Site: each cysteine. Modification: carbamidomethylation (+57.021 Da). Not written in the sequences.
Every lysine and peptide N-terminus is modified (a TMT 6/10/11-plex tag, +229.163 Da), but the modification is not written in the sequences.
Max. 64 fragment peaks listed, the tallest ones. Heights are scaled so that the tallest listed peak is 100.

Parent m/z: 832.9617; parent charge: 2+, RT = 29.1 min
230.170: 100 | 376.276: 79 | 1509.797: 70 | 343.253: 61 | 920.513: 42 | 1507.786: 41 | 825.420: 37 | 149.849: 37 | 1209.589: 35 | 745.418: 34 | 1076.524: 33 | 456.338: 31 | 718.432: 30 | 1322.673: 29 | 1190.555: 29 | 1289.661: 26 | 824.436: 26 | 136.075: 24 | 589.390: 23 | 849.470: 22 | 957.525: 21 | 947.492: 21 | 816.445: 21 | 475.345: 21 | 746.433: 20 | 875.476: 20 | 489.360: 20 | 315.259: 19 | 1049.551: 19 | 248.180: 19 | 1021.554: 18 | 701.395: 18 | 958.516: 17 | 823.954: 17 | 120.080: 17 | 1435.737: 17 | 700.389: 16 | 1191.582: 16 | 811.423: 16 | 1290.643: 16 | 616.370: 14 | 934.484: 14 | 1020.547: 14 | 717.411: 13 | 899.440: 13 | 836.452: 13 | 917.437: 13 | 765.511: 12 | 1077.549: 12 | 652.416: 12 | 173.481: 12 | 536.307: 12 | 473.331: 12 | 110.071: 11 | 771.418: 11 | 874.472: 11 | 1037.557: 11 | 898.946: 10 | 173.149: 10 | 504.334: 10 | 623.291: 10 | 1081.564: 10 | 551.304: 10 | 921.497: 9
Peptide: LLCEAMENVK
Match probability: 99%
Runners-up: none
Molecular formula: C66[13C]8H127N15[15N]2O21S2
Error: +2.7 ppm
Matched intensity: 52%
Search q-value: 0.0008
Protein match: EF-hand domain-containing protein (CHLRE_17g718900v5, A0A2K3CQ62)
Location: 693-702
Peaks accounted for:
376.276  y1
475.345  y2
589.390  y3
718.432  y4
849.470  y5
920.513  y6
1049.551  y7
1209.589  y8
1322.673  y9
343.253  b1
456.338  b2
616.370  b3
745.418  b4
816.445  b5
947.492  b6
1076.524  b7
1190.555  b8
1289.661  b9
701.395  y4-NH3
1191.582  y8-H2O
315.259  a1
823.954  parent-H2O^2+
824.436  parent-NH3^2+
230.170  cleaved tag

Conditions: Source organism: Chlamydomonas reinhardtii. The sample: material: extracellular vesicles from culture medium. Enzymatic digestion was performed using trypsin. Mass spectrometer: Orbitrap Fusion. Fragmentation method: HCD.